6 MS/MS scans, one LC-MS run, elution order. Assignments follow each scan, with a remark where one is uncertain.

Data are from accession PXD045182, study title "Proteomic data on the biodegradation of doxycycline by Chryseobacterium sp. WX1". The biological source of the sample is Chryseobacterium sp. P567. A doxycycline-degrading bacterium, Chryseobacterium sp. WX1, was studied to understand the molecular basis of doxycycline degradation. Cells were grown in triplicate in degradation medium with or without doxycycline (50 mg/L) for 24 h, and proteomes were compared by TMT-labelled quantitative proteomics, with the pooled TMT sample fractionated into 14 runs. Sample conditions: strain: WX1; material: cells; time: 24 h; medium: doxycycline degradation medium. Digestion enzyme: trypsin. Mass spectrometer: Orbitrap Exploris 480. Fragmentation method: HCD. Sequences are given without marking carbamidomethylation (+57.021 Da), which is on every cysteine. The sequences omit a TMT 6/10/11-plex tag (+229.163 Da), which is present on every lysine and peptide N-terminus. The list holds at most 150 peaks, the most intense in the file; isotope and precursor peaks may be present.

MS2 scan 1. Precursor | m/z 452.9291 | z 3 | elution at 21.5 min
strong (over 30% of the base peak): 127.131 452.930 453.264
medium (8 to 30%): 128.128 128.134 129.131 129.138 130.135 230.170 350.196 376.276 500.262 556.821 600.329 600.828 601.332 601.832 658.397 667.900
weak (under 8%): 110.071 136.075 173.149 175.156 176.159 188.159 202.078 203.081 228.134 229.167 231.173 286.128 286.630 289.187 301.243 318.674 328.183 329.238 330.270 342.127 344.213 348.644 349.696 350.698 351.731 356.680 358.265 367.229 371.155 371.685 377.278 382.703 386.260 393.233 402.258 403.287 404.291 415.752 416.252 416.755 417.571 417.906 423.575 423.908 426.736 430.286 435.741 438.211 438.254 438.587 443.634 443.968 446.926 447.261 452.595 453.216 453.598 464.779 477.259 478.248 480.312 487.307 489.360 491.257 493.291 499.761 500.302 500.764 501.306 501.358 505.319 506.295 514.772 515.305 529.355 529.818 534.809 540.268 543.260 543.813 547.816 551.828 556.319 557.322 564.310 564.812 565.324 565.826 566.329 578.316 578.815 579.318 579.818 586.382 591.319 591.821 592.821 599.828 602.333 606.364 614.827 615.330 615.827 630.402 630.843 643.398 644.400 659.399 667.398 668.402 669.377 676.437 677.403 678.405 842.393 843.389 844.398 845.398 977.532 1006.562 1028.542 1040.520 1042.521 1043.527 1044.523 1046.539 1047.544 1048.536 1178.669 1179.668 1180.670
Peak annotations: none made
First choice: unassigned

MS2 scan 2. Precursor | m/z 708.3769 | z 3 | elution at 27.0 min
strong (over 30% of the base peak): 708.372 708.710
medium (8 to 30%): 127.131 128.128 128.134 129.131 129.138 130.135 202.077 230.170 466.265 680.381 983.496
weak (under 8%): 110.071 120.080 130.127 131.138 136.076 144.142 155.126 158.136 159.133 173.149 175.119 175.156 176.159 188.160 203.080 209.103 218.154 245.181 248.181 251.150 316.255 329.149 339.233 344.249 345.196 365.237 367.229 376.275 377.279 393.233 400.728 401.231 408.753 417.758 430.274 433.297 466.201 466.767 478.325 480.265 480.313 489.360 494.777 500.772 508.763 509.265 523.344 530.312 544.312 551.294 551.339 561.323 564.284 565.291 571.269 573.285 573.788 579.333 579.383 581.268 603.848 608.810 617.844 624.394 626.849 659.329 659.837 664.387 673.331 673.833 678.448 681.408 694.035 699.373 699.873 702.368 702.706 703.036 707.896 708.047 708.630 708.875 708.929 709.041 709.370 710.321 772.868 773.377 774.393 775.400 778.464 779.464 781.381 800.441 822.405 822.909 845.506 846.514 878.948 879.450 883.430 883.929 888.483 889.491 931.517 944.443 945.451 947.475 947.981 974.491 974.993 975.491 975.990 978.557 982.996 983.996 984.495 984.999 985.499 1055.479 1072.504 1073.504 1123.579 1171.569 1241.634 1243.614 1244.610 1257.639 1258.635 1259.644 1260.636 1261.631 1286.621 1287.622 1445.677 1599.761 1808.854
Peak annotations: 110.071 -> H immonium, 120.080 -> F immonium, 127.131 -> reporter, 128.128 -> reporter, 128.134 -> reporter, 129.131 -> reporter, 129.138 -> reporter, 130.135 -> reporter, 131.138 -> reporter, 230.170 -> cleaved tag, 339.233 -> a1, 367.229 -> b1, 376.275 -> y1, 377.279 -> y1 M+1, 480.313 -> b2, 508.763 -> y7^2+, 509.265 -> y7^2+ M+1, 523.344 -> y2, 564.284 -> y8-H2O^2+, 573.285 -> y8^2+, 573.788 -> y8^2+ M+1, 579.383 -> b3, 624.394 -> y3, 664.387 -> y4-NH3, 673.331 -> b10^2+, 673.833 -> b10^2+ M+1, 678.448 -> b4, 681.408 -> y4, 702.368 -> precursor-H2O^3+, 702.706 -> precursor-H2O^3+ M+1, 703.036 -> precursor-H2O^3+ M+2, 708.372 -> precursor^3+, 708.710 -> precursor^3+ M+1, 709.041 -> precursor^3+ M+2, 709.370 -> precursor^3+ M+3, 772.868 -> y12^2+, 778.464 -> y5, 779.464 -> y5 M+1, 822.405 -> y13^2+, 822.909 -> y13^2+ M+1, 878.948 -> y14^2+, 879.450 -> y14^2+ M+1, 978.557 -> b7, 1445.677 -> y11
First choice: HLVVNADESEPGTFK with a sodium ion in place of a proton (+21.982 Da); the site is not settled
Probability correct: 90%

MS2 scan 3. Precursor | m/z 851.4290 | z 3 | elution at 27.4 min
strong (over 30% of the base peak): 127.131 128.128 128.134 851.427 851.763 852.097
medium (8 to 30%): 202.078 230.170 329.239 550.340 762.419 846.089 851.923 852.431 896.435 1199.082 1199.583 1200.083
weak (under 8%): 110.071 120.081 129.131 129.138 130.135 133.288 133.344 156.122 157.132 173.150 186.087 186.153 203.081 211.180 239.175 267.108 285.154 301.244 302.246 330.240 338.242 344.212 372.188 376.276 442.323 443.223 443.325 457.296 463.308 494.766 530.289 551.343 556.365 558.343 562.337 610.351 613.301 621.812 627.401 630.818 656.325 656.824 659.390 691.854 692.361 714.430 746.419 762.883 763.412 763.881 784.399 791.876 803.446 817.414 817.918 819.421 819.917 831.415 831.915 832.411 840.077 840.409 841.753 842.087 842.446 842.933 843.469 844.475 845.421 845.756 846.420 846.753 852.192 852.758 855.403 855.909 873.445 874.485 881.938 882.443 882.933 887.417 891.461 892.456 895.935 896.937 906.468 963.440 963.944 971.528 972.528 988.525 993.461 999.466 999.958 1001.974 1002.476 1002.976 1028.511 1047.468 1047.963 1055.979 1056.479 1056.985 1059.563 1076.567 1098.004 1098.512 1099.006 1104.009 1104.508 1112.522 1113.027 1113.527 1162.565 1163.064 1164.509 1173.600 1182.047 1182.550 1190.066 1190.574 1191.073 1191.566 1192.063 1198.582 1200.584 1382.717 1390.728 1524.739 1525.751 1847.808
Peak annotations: none made
First choice: none found

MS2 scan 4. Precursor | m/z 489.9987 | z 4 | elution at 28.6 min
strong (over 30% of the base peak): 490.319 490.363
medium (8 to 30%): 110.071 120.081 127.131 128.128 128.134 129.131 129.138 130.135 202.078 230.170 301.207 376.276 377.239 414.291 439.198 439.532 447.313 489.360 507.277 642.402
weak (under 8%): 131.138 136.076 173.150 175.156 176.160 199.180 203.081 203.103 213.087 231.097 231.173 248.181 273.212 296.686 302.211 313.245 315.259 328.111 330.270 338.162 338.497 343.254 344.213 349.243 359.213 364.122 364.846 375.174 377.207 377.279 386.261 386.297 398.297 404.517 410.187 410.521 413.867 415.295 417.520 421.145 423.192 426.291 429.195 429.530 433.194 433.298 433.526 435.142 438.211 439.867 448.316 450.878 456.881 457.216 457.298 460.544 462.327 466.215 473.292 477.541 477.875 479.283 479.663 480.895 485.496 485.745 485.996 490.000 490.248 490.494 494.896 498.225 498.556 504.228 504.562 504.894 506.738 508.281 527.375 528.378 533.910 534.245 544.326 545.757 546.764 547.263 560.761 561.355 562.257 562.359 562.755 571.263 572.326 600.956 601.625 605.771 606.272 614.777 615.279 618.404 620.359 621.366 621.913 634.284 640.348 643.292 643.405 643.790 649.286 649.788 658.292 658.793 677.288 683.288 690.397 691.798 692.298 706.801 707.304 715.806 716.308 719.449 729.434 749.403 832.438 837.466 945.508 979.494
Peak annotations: none made
First choice: unidentified

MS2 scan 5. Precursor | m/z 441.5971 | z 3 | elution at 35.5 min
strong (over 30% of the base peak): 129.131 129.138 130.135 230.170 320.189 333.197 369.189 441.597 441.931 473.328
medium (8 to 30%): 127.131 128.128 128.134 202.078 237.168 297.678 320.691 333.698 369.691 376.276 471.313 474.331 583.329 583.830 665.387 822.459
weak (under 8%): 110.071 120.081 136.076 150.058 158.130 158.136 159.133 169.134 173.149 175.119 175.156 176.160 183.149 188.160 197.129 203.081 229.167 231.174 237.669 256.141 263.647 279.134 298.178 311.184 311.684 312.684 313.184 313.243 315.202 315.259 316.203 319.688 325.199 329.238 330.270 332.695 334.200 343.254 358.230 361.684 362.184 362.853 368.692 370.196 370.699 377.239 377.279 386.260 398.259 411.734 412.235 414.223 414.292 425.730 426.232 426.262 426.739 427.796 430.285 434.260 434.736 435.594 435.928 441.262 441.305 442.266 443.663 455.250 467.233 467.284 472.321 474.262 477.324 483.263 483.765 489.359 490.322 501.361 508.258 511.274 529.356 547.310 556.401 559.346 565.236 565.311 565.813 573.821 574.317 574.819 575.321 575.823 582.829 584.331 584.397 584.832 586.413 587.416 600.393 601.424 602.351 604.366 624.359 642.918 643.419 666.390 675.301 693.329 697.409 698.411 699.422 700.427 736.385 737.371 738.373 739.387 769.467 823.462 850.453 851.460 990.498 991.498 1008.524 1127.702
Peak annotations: 127.131 -> reporter, 128.128 -> reporter, 128.134 -> reporter, 129.131 -> reporter, 129.138 -> reporter, 130.135 -> reporter, 230.170 -> cleaved tag, 231.174 -> cleaved tag M+1, 237.168 -> y2^2+, 237.669 -> y2^2+ M+1, 315.259 -> a1, 343.254 -> b1, 361.684 -> y4-NH3^2+, 362.184 -> y4-NH3^2+ M+1, 376.276 -> y1, 377.279 -> y1 M+1, 414.292 -> b2, 435.594 -> precursor-H2O^3+, 435.928 -> precursor-H2O^3+ M+1, 441.597 -> precursor^3+, 441.931 -> precursor^3+ M+1, 442.266 -> precursor^3+ M+2, 455.250 -> y6^2+, 471.313 -> b3, 473.328 -> y2, 474.331 -> y2 M+1, 556.401 -> a4, 584.397 -> b4, 586.413 -> y3, 587.416 -> y3 M+1, 737.371 -> b5, 738.373 -> b5 M+1, 739.387 -> y4, 822.459 -> a6, 823.462 -> a6 M+1, 850.453 -> b6, 851.460 -> b6 M+1
First choice: IAGIDLPK plus a calcium ion in place of two protons (+37.947 Da), site not determined
Probability correct: 90%

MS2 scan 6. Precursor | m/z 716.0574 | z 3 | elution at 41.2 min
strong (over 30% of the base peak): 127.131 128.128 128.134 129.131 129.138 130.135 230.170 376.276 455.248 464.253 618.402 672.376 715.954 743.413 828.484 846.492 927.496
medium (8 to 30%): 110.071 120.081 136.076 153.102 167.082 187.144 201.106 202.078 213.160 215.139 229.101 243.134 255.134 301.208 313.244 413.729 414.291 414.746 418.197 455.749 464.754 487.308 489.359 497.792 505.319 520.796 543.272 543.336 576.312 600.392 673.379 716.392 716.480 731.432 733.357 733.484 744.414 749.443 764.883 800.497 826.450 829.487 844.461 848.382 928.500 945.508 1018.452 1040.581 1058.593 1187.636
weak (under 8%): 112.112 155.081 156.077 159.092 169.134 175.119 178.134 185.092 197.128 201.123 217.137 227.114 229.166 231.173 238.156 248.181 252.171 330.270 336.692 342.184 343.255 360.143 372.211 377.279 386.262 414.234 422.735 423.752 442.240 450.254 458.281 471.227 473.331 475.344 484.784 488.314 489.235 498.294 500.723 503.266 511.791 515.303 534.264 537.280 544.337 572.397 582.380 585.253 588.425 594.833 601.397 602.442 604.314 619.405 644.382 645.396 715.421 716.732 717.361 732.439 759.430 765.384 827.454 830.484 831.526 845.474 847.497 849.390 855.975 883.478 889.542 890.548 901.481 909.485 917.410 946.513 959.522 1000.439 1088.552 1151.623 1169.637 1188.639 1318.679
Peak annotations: none made
First choice: unassigned